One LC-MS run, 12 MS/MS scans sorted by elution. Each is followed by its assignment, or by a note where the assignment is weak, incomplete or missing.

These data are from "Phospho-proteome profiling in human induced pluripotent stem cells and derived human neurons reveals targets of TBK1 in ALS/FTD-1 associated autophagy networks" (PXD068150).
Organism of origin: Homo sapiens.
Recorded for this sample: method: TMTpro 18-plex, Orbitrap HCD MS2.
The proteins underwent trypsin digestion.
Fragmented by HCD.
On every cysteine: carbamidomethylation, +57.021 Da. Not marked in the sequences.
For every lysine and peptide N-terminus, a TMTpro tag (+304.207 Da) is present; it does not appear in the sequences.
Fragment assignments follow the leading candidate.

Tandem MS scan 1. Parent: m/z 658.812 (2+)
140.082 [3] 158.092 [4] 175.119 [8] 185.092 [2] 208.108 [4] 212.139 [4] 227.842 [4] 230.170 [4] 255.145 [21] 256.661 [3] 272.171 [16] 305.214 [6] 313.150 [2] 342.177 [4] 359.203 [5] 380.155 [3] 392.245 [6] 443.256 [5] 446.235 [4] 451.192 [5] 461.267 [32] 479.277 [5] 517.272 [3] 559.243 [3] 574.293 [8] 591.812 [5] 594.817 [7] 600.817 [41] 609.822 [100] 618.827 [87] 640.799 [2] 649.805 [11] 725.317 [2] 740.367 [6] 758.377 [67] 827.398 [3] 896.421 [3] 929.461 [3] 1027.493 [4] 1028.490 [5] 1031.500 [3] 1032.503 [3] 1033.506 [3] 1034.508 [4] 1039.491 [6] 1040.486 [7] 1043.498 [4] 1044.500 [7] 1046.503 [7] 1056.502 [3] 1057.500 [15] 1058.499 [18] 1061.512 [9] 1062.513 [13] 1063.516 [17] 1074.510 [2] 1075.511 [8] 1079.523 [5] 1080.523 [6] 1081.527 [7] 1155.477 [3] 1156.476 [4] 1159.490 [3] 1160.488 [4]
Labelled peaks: y(1)-NH3 at 158.092 | y(1) at 175.119 | internal-PS at 185.092 | y(2)-NH3 at 255.145 | y(2) at 272.171 | tag ion at 305.214 | internal-PSGA at 313.150 | y(3)-NH3 at 342.177 | y(3) at 359.203 | b(1) at 392.245 | y(4) at 446.235 | b(2)-H3PO4 at 461.267 | y(5) at 517.272 | b(2) at 559.243 | y(6) at 574.293 | prec-H3PO4++ at 609.822 | prec-H2O++ at 649.805 | b(4)-H2O at 725.317 | y(8)-H2O at 740.367 | y(8) at 758.377 | y(9)-H3PO4 at 827.398
Candidate sequences:
1. SS[Phospho]PSGASSPR (0.99)
Backbone bonds with an ion: 8 of 9; Measured neutral mass: 1315.609 Da

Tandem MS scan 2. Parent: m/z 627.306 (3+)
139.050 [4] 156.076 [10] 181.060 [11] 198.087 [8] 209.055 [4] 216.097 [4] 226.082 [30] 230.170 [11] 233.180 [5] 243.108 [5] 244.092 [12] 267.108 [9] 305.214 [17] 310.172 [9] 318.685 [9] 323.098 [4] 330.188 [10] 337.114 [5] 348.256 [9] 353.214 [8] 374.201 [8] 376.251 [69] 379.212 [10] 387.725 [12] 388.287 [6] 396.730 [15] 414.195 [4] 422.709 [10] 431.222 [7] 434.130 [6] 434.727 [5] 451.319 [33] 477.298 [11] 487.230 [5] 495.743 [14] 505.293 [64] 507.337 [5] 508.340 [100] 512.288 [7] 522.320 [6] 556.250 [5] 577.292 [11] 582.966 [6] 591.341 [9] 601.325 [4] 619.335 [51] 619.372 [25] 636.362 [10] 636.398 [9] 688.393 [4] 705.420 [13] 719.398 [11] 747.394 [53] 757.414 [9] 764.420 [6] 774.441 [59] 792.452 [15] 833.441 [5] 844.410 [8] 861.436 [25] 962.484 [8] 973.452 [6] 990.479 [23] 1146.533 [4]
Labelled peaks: internal-EN-CO at 216.097 | internal-EN-H2O at 226.082 | internal-NQ at 243.108 | internal-EN at 244.092 | tag ion at 305.214 | a(1) at 348.256 | y(4)-H3PO4++ at 353.214 | b(1) at 376.251 | y(5)-H3PO4++ at 396.730 | y(1) at 451.319 | a(2) at 477.298 | b(2) at 505.293 | y(2) at 508.340 | a(3) at 591.341 | b(3)-H2O at 601.325 | b(3) at 619.335 | y(3)-NH3 at 619.372 | y(3) at 636.398 | y(4)-H3PO4 at 705.420 | a(4) at 719.398 | b(4) at 747.394 | y(5)-H3PO4 at 792.452 | a(5) at 833.441 | b(5)-NH3 at 844.410 | b(5) at 861.436 | a(6) at 962.484 | b(6)-NH3 at 973.452 | b(6) at 990.479 | b(8)-H3PO4 at 1146.533
Candidate sequences:
1. AENQNESS[Phospho]QGK (0.95)
Backbone bonds with an ion: 9 of 10; Measured neutral mass: 1878.896 Da

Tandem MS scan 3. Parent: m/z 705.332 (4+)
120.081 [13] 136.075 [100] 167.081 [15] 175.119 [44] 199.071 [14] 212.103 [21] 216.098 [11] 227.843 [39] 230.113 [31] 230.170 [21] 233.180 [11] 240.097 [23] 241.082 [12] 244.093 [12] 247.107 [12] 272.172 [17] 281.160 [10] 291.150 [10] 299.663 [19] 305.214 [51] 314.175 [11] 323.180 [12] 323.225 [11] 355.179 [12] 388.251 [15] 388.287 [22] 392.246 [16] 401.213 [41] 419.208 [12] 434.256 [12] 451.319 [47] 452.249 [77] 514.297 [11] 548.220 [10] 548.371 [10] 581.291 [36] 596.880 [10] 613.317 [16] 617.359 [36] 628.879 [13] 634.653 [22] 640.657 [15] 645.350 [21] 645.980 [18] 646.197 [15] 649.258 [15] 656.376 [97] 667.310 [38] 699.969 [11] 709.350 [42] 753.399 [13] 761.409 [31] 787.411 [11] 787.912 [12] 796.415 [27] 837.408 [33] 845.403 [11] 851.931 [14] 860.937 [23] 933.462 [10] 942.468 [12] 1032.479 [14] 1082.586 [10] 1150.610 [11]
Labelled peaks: immonium Y at 136.075 | y(1) at 175.119 | tag ion at 305.214 | y(3) at 401.213 | b(1) at 452.249 | y(4) at 514.297 | b(2) at 581.291 | y(8)++ at 617.359 | b(3)-CH4SO at 645.350 | b(3) at 709.350 | y(12)-H3PO4++ at 796.415 | b(4) at 837.408 | y(12)++ at 845.403 | y(13)-H3PO4++ at 860.937 | y(14)-H3PO4++ at 942.468
Candidate sequences:
1. M[Oxidation]EQQYESS[Phospho]SDGTEKLPER (0.35)
2. M[Oxidation]EQQYES[Phospho]SSDGTEKLPER (0.30)
3. M[Oxidation]EQQYESSS[Phospho]DGTEKLPER (0.30)
Measured neutral mass: 2817.299 Da

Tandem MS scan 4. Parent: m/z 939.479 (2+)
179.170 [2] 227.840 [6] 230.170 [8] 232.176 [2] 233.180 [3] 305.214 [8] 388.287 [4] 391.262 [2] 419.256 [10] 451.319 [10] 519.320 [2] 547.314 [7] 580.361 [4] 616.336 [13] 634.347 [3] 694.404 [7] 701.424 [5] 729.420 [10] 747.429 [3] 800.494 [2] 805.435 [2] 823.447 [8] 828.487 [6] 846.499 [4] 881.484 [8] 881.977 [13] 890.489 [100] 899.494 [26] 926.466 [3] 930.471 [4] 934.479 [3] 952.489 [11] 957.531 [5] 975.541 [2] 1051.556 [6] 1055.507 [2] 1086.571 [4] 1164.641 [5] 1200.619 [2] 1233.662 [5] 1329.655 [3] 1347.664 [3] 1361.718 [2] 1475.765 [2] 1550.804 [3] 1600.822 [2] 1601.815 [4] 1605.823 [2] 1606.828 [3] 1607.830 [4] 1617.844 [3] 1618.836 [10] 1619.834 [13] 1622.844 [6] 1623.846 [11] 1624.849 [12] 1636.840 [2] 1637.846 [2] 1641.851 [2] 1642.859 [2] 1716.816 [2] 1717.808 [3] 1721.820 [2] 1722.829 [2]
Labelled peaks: tag ion at 305.214 | a(1) at 391.262 | b(1) at 419.256 | y(1) at 451.319 | a(2) at 519.320 | b(2) at 547.314 | y(2) at 580.361 | b(3)-H3PO4 at 616.336 | y(3) at 694.404 | b(4)-H3PO4 at 729.420 | y(4)-H2O at 805.435 | y(4) at 823.447 | b(5)-H3PO4 at 828.487 | prec-H3PO4++ at 890.489 | b(5) at 926.466 | prec-H2O++ at 930.471 | y(5)-H2O at 934.479 | y(5) at 952.489 | b(6)-H3PO4 at 957.531 | y(6) at 1051.556 | b(6) at 1055.507 | b(7)-H3PO4 at 1086.571 | y(7) at 1164.641 | b(8)-H3PO4 at 1200.619 | y(8)-H3PO4 at 1233.662 | b(9)-H3PO4 at 1329.655 | y(9)-H3PO4 at 1361.718
Candidate sequences:
1. NQS[Phospho]LVEENEK (0.99)
Backbone bonds with an ion: 9 of 9; Measured neutral mass: 1876.943 Da

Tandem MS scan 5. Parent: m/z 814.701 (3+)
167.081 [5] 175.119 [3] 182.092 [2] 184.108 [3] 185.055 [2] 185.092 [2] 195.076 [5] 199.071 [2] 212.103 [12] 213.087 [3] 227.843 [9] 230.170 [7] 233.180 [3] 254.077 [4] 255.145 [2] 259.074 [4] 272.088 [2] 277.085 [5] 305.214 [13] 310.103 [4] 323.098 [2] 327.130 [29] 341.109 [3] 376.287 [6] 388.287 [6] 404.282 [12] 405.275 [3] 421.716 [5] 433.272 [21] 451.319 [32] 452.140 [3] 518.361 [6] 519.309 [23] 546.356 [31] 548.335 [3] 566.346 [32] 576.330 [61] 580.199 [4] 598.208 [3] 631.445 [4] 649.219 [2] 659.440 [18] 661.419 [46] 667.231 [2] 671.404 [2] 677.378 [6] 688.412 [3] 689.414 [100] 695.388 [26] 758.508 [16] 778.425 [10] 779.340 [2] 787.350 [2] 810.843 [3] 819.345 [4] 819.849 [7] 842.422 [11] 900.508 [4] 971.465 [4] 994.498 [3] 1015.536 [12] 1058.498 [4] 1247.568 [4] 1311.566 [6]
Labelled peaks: internal-PN-CO at 184.108 | internal-PN at 212.103 | internal-EM[Oxidation]-H2O at 259.074 | internal-EM[Oxidation] at 277.085 | tag ion at 305.214 | internal-PND at 327.130 | a(1) at 376.287 | b(1) at 404.282 | y(4)++ at 421.716 | y(1) at 451.319 | b(2) at 519.309 | a(3) at 548.335 | y(2) at 566.346 | b(3) at 576.330 | a(4) at 661.419 | b(4)-H2O at 671.404 | y(3)-H2O at 677.378 | b(4) at 689.414 | y(3) at 695.388 | y(4)-CH4SO at 778.425 | y(4) at 842.422 | b(6) at 900.508 | y(5) at 971.465 | y(6)-CH4SO at 994.498 | b(7) at 1015.536 | y(6) at 1058.498
Candidate sequences:
1. VDGIPNDSS[Phospho]DSEM[Oxidation]EDK (0.50)
2. VDGIPNDS[Phospho]SDSEM[Oxidation]EDK (0.45)
Measured neutral mass: 2441.081 Da

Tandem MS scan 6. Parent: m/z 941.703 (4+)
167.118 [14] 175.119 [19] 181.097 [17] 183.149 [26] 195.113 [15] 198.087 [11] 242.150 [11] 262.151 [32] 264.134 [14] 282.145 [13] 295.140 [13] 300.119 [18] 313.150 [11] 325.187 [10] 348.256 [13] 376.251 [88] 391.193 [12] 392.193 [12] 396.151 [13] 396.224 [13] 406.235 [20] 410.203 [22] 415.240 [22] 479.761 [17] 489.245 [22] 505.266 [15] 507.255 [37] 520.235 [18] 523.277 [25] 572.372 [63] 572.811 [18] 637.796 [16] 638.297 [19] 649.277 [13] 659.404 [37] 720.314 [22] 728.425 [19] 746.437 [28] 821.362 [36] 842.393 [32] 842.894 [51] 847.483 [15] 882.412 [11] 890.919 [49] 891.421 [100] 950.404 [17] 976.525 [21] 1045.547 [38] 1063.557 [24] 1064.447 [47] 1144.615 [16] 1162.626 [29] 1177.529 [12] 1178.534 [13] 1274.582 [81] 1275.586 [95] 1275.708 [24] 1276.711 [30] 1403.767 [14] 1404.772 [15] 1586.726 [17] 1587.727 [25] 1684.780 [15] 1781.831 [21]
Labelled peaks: internal-PP-CO at 167.118 | y(1) at 175.119 | internal-PP at 195.113 | internal-IQ at 242.150 | y(2) at 262.151 | internal-PPS-H2O at 264.134 | internal-PPS at 282.145 | internal-PSQ-H2O at 295.140 | internal-PSQ at 313.150 | internal-PLN at 325.187 | a(1) at 348.256 | b(1) at 376.251 | y(3) at 391.193 | internal-PPSQ at 410.203 | internal-PPPSQ at 507.255 | y(4) at 520.235 | b(3) at 572.372 | y(11)++ at 637.796 | y(11)++ isotope at 638.297 | y(5) at 649.277 | b(4) at 659.404 | y(6) at 720.314 | b(5)-H2O at 728.425 | b(5) at 746.437 | y(7) at 821.362 | y(15)++ at 842.393 | y(15)++ isotope at 842.894 | b(6) at 847.483 | y(16)-NH3++ at 882.412 | y(16)++ at 890.919 | y(16)++ isotope at 891.421 | y(8) at 950.404 | b(7) at 976.525 | b(8)-H2O at 1045.547 | b(8) at 1063.557 | y(9) at 1064.447 | b(9)-H2O at 1144.615 | b(9) at 1162.626 | y(10) at 1177.529 | y(10) isotope at 1178.534 | y(11) at 1274.582 | y(11) isotope at 1275.586 | b(10) at 1275.708 | b(10) isotope at 1276.711 | b(11) at 1403.767 | b(11) isotope at 1404.772 | y(14) at 1586.726 | y(14) isotope at 1587.727
Candidate sequences:
1. APVSSTESVIQSNT[Phospho]PTPPPSQPLNETAEEESR (0.50)
2. APVSSTESVIQSNTPT[Phospho]PPPSQPLNETAEEESR (0.30)
3. APVSSTESVIQS[Phospho]NTPTPPPSQPLNETAEEESR (0.15)
Measured neutral mass: 3762.783 Da

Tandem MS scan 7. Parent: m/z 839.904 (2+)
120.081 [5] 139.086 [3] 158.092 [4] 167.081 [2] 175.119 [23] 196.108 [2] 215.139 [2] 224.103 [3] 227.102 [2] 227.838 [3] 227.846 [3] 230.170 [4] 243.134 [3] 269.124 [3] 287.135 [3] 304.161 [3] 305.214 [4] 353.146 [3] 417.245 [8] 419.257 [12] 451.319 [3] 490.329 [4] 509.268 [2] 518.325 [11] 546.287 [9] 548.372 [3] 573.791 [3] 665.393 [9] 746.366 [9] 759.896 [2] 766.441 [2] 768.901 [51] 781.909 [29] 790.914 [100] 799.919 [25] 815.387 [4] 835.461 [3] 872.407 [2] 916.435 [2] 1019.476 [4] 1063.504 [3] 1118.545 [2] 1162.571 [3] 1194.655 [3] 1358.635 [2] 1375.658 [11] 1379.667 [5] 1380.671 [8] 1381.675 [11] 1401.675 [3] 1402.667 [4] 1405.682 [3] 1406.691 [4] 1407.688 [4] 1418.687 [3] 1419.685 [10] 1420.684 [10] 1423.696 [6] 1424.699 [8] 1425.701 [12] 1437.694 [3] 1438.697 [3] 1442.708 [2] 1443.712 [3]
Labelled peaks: immonium F at 120.081 | y(1)-NH3 at 158.092 | y(1) at 175.119 | internal-EL-CO at 215.139 | internal-EL at 243.134 | y(2)-NH3 at 287.135 | y(2) at 304.161 | tag ion at 305.214 | y(3) at 417.245 | b(1) at 419.257 | a(2) at 490.329 | b(2) at 518.325 | y(4) at 546.287 | b(3) at 665.393 | y(6) at 746.366 | b(4) at 766.441 | prec-H3PO4++ at 790.914 | y(7)-H3PO4 at 815.387 | b(5)-H3PO4 at 835.461 | y(8)-H3PO4 at 916.435 | y(9)-H3PO4 at 1063.504 | y(10)-H3PO4 at 1162.571
Candidate sequences:
1. NVFTS[Phospho]AEELER (0.99)
Backbone bonds with an ion: 9 of 10; Measured neutral mass: 1677.793 Da

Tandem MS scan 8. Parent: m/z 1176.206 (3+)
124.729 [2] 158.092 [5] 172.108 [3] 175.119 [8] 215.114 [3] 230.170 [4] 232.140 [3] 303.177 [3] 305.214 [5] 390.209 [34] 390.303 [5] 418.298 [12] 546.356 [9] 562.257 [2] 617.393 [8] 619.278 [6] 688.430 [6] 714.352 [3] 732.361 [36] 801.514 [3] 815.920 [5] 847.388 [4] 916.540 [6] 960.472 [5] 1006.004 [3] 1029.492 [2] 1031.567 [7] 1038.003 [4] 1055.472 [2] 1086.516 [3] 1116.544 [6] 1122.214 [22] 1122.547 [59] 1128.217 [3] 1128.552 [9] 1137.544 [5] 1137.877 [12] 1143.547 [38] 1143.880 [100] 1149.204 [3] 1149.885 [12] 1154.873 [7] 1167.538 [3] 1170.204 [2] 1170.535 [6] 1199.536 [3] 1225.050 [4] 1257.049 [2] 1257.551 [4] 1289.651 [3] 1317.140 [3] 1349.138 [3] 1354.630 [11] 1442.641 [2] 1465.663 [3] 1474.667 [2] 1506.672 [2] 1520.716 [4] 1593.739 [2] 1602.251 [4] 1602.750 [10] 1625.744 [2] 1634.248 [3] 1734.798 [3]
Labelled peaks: y(1)-NH3 at 158.092 | y(1) at 175.119 | y(2)-NH3 at 215.114 | y(2) at 232.140 | y(3) at 303.177 | tag ion at 305.214 | y(4) at 390.209 | a(1) at 390.303 | b(1) at 418.298 | b(2) at 546.356 | y(6) at 562.257 | b(3) at 617.393 | y(7) at 619.278 | b(4) at 688.430 | y(8)-H2O at 714.352 | y(8) at 732.361 | b(5) at 801.514 | b(13)++ at 815.920 | y(9) at 847.388 | b(6) at 916.540 | y(10) at 960.472 | y(11)-H3PO4 at 1029.492 | b(7) at 1031.567 | b(17)++ at 1038.003 | prec-H3PO4+++ at 1143.547 | prec-H3PO4+++ isotope at 1143.880 | prec-CH4SO+++ at 1154.873 | prec-H2O+++ at 1170.204 | prec-NH3+++ at 1170.535 | y(25)-H3PO4++ at 1199.536 | y(26)-H3PO4++ at 1257.049 | y(26)-H3PO4++ isotope at 1257.551 | b(9) at 1289.651 | b(24)-H3PO4++ at 1349.138 | y(15)-H3PO4 at 1354.630 | b(26)-NH3++ at 1474.667
Candidate sequences:
1. LQAALDDEEAGGRPAM[Oxidation]EPGNGS[Phospho]LDLGGDSAGR (0.99)
Backbone bonds with an ion: 19 of 31; Measured neutral mass: 3525.596 Da

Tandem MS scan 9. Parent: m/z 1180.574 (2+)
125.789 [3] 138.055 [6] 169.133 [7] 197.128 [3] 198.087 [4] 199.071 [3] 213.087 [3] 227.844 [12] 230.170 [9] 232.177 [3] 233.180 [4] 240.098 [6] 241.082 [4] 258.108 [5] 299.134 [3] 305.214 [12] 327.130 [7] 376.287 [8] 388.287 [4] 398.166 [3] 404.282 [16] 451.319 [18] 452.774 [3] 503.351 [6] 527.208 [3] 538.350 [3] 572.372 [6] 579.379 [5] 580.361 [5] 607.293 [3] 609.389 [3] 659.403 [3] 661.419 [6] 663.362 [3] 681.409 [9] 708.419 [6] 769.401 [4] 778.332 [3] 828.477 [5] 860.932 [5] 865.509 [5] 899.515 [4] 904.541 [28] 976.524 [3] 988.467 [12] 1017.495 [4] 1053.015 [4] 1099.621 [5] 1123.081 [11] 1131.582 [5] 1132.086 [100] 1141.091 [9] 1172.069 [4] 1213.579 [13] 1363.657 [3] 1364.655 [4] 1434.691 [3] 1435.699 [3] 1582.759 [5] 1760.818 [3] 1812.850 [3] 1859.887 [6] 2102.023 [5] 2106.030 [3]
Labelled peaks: tag ion at 305.214 | a(1) at 376.287 | b(1) at 404.282 | y(1) at 451.319 | b(2) at 503.351 | b(3)-H3PO4 at 572.372 | y(2) at 580.361 | b(4)-H3PO4 at 659.403 | y(3) at 681.409 | y(4) at 828.477 | y(5) at 899.515 | b(7)-H3PO4 at 976.524 | prec-H3PO4++ at 1131.582 | b(10)-H3PO4 at 1363.657 | b(10)-H3PO4 isotope at 1364.655 | b(11)-H3PO4 at 1434.691 | b(11)-H3PO4 isotope at 1435.699
Candidate sequences:
1. VVS[Phospho]STSEEEEAFTEK (0.75)
2. VVSS[Phospho]TSEEEEAFTEK (0.10)
3. VVSSTS[Phospho]EEEEAFTEK (0.05)
Measured neutral mass: 2359.133 Da

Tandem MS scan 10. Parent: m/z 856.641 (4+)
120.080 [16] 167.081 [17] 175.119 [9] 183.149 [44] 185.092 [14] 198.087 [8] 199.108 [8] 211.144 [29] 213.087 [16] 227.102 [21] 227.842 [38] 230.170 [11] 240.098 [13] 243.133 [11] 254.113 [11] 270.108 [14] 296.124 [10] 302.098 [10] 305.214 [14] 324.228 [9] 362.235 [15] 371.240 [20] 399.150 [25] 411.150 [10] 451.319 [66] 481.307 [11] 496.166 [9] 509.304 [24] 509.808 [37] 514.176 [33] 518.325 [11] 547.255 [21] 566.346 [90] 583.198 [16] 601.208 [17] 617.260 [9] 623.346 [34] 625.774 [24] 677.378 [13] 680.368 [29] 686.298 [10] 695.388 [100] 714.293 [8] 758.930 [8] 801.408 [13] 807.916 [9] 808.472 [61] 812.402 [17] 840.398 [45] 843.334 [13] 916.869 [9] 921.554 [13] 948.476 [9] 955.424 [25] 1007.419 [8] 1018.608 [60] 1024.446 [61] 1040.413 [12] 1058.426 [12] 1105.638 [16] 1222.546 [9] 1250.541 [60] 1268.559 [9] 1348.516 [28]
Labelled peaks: immonium F at 120.080 | internal-SP-H2O at 167.081 | internal-PL-CO at 183.149 | internal-SP at 185.092 | internal-PE-CO at 199.108 | internal-PL at 211.144 | internal-PD at 213.087 | internal-PE at 227.102 | internal-LE at 243.133 | internal-PDG at 270.108 | internal-DGE at 302.098 | tag ion at 305.214 | internal-PLL at 324.228 | b(1) at 362.235 | internal-EPDG at 399.150 | y(1) at 451.319 | a(2) at 481.307 | b(2) at 509.304 | y(6)++ at 509.808 | internal-PDGED at 514.176 | y(2) at 566.346 | internal-PDGEDS at 601.208 | b(3) at 623.346 | y(3)-H2O at 677.378 | b(4) at 680.368 | y(3) at 695.388 | y(4) at 808.472 | a(5) at 812.402 | b(5) at 840.398 | y(5) at 921.554 | b(6) at 955.424 | y(6) at 1018.608 | b(7)-H3PO4 at 1024.446 | y(7) at 1105.638 | b(9)-H3PO4 at 1250.541 | b(9) at 1348.516
Candidate sequences:
1. GFNGCDS[Phospho]PEPDGEDSLEQSPLLEDK (0.99)
Backbone bonds with an ion: 14 of 24; Measured neutral mass: 3422.535 Da

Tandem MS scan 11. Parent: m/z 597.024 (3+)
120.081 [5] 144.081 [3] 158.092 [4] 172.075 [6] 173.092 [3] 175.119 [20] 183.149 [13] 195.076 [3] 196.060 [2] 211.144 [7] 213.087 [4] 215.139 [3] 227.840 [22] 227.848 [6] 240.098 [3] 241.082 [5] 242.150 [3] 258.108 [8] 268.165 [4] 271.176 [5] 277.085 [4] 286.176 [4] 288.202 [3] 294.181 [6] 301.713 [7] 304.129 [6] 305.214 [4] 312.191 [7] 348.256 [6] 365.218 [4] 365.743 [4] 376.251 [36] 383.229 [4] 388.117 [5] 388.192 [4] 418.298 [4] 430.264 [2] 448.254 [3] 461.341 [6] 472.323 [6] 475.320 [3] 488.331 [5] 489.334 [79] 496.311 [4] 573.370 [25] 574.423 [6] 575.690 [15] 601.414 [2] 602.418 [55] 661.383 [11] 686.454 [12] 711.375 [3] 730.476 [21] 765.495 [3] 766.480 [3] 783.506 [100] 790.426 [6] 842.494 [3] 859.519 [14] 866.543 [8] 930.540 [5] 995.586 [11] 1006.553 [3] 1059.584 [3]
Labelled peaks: y(1)-NH3 at 158.092 | internal-TA at 173.092 | y(1) at 175.119 | internal-PL-CO at 183.149 | internal-PL at 211.144 | internal-LT at 215.139 | internal-QE-H2O at 240.098 | internal-LQ at 242.150 | internal-QE at 258.108 | internal-LTA-H2O at 268.165 | y(2)-NH3 at 271.176 | internal-EM[Oxidation] at 277.085 | internal-LTA at 286.176 | y(2) at 288.202 | internal-PLT-H2O at 294.181 | tag ion at 305.214 | internal-PLT at 312.191 | a(1) at 348.256 | b(1) at 376.251 | internal-PLTA at 383.229 | a(2) at 461.341 | y(4) at 472.323 | b(2) at 489.334 | internal-PLTAL at 496.311 | y(5) at 573.370 | a(3) at 574.423 | prec-CH4SO+++ at 575.690 | b(3) at 602.418 | y(6) at 686.454 | b(4) at 730.476 | y(7)-H2O at 765.495 | y(7)-NH3 at 766.480 | y(7) at 783.506 | b(5)-NH3 at 842.494 | b(5) at 859.519 | y(8)-CH4SO at 866.543 | y(8) at 930.540 | y(9)-CH4SO at 995.586 | b(6) at 1006.553 | y(9) at 1059.584
Candidate sequences:
1. ALLQEM[Oxidation]PLTALLR (0.99)
Backbone bonds with an ion: 11 of 12; Measured neutral mass: 1788.050 Da

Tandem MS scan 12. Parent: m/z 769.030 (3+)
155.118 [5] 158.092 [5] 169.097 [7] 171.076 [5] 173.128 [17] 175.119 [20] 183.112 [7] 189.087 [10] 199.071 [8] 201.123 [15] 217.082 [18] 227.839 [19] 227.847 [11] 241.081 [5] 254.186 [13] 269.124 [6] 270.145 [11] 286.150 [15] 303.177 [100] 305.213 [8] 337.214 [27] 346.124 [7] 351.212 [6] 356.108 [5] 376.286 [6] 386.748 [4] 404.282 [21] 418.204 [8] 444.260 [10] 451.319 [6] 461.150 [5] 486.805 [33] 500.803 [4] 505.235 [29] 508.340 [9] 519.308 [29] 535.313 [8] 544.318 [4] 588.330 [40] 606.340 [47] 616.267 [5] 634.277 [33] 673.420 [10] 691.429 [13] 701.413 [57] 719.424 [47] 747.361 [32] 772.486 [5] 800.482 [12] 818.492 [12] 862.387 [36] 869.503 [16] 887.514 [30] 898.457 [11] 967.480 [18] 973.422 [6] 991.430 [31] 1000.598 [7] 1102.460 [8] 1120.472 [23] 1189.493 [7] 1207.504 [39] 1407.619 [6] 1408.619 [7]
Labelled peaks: y(1)-NH3 at 158.092 | internal-SL-CO at 173.128 | y(1) at 175.119 | internal-SL-H2O at 183.112 | internal-SE-CO at 189.087 | internal-SE-H2O at 199.071 | internal-SL at 201.123 | internal-SE at 217.082 | y(2)-NH3 at 286.150 | y(2) at 303.177 | tag ion at 305.213 | internal-SEE at 346.124 | a(1) at 376.286 | b(1) at 404.282 | y(3) at 418.204 | internal-SEED at 461.150 | y(4) at 505.235 | b(2) at 519.308 | b(3)-H3PO4 at 588.330 | y(5)-H2O at 616.267 | y(5) at 634.277 | b(4)-H3PO4 at 701.413 | y(6) at 747.361 | b(5)-H3PO4 at 800.482 | y(7) at 862.387 | b(6)-H3PO4 at 887.514 | b(5) at 898.457 | b(6)-H2O at 967.480 | y(8)-H2O at 973.422 | y(8) at 991.430 | b(7)-H3PO4 at 1000.598 | y(9)-H2O at 1102.460 | y(9) at 1120.472 | y(10)-H2O at 1189.493 | y(10) at 1207.504 | y(12) at 1407.619 | y(12) isotope at 1408.619
Candidate sequences:
1. VDS[Phospho]LVSLSEEDLESDQR (0.95)
Backbone bonds with an ion: 13 of 16; Measured neutral mass: 2304.068 Da